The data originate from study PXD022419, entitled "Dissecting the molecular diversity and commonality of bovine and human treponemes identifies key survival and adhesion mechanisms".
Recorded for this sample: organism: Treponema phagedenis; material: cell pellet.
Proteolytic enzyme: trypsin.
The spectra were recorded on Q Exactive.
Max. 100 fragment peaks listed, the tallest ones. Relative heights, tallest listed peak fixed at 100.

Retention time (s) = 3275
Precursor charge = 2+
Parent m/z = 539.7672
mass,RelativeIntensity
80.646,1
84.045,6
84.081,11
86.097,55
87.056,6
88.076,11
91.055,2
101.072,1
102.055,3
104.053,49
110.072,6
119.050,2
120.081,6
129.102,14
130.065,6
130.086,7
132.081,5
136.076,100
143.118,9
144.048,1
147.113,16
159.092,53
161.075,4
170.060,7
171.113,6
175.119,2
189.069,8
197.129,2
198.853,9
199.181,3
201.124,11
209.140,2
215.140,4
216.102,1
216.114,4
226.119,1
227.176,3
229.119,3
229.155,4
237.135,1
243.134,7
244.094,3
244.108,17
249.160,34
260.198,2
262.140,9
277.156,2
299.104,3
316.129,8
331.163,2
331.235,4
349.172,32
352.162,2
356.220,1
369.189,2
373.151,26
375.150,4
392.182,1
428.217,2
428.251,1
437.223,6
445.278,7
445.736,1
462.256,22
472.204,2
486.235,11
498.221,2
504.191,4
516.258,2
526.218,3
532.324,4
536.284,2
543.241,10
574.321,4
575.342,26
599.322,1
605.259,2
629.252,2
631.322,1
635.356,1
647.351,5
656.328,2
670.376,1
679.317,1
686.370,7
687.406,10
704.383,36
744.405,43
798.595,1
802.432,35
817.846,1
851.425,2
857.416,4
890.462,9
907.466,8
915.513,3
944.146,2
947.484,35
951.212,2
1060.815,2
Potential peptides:
1. MGWEIISDK - firm, 99%
Mods: none
Molecular formula: C48H75N11O15S
Monoisotopic mass: 1077.5165 Da
Bonds covered: 8 of 8
Precursor neutral mass: 1077.520 Da
Stretches of unproven order: none
Peaks accounted for: imm. E-18 84.045; imm. K-17 84.081; imm. L/I 86.097; imm. E 102.055; imm. M 104.053; y(1)-18 129.102; y(1)-17 130.086; y(1) 147.113; imm. W 159.092; a(2) 161.075; b(2) 189.069; int(II-28) 199.181; int(IS) 201.124; int(EI-28) 215.140; int(GW-28) 216.114; int(II) 227.176; int(EI) 243.134; int(GW) 244.108; y(2) 262.140; int(WE) 316.129; y(3)-18 331.163; y(3) 349.172; int(EII) 356.220; int(GWE) 373.151; b(3) 375.150; y(7)-17^2+ 437.223; y(7)^2+ 445.736; y(4) 462.256; int(GWEI) 486.235; b(4) 504.191; y(5) 575.342; y(6)-18 686.370; y(6) 704.383; y(7) 890.462; y(8) 947.484
Further peaks fit a co-eluting peptide: YLDLENALK, 2+, precursor 539.79. Ions: y(2) 260.198; b(2) 277.156; y(3) 331.235; b(3) 392.182; y(4) 445.278; y(5) 574.321; y(6) 687.406; y(7) 802.432; y(8) 915.513